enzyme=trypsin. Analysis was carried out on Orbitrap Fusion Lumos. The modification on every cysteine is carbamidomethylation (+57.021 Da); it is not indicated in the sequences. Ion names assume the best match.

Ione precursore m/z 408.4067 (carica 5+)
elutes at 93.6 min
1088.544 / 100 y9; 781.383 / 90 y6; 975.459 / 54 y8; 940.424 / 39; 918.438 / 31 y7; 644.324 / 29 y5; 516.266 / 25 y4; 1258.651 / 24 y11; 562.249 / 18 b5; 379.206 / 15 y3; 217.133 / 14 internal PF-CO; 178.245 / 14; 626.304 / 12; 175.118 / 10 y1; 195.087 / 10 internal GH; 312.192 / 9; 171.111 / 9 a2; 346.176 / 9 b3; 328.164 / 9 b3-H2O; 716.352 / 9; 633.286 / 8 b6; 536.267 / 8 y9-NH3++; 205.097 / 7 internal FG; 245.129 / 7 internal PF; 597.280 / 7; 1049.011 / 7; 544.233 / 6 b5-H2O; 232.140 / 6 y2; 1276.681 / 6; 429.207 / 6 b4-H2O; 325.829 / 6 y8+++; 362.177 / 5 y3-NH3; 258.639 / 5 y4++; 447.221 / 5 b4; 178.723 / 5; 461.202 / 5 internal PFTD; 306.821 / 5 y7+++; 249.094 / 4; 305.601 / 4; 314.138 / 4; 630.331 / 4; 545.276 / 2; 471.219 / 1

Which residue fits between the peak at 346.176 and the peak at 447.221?
Taking the difference yields 101.045, in agreement with threonine (T), residue mass 101.048.

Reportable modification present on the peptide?
None.

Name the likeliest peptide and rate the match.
{"TPFTDAFGLLGHHQHFGR": "99%"}

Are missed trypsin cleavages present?
There are none.

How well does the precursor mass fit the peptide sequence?
Calc. m/z 408.4067, error +0.1 ppm.

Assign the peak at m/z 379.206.
m/z 379.206 is assigned as y3, that is, the last 3 residues (FGR), charge 1+.

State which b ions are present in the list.
b3, b4, b5 and b6.